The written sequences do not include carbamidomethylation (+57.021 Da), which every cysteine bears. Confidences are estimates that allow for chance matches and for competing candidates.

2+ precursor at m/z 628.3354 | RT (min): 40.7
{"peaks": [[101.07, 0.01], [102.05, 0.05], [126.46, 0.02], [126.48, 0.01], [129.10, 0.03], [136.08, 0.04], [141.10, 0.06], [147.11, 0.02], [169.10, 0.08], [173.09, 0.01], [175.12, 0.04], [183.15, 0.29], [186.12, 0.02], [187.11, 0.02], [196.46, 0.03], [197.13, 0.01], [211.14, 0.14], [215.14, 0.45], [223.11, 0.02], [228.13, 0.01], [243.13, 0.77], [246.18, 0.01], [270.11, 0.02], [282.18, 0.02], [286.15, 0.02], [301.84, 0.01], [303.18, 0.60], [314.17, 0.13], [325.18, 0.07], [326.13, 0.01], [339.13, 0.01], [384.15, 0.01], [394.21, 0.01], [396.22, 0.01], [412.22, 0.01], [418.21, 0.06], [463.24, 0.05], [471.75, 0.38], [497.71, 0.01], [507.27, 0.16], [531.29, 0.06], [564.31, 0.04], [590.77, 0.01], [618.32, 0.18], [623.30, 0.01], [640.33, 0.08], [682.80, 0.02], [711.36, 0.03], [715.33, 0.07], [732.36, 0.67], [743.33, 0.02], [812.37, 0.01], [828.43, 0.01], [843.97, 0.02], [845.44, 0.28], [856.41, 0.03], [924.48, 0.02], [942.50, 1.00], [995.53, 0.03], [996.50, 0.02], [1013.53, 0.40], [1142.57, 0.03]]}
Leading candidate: LEAPINSLDQR
Confidence in the match: firm
Modifications: none | Chemical formula: C53H90N16O19 | Theoretical neutral mass: 1254.6568 Da | Precursor error: -0.5 ppm | Explained intensity: 92% | Bond coverage: 10 of 10 | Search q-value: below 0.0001 | From protein: Hpc2-related domain-containing protein (SMACR_05931, A0A8S8ZI16) | Protein positions: 123-133 | Taxon: Sordaria macrospora
Labelled peaks: 101.07 -> imm. Q; 102.05 -> imm. E; 141.10 -> internal-AP-CO; 169.10 -> internal-AP; 175.12 -> y1; 183.15 -> internal-PI-CO; 211.14 -> internal-PI; 215.14 -> a2; 228.13 -> internal-IN; 243.13 -> b2; 282.18 -> internal-API; 286.15 -> y2-NH3; 303.18 -> y2; 314.17 -> b3; 325.18 -> internal-PIN; 396.22 -> internal-APIN; 412.22 -> internal-PINS; 418.21 -> y3; 463.24 -> y8-NH3++; 471.75 -> y8++; 507.27 -> y9++; 531.29 -> y4; 618.32 -> y5; 640.33 -> internal-PINSLD; 715.33 -> y6-NH3; 732.36 -> y6; 845.44 -> y7; 924.48 -> y8-H2O; 942.50 -> y8; 995.53 -> y9-H2O; 996.50 -> y9-NH3; 1013.53 -> y9; 1142.57 -> y10

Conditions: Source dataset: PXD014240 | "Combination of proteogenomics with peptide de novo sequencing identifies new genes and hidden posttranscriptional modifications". Species sampled: Sordaria macrospora. Digestion was done with trypsin.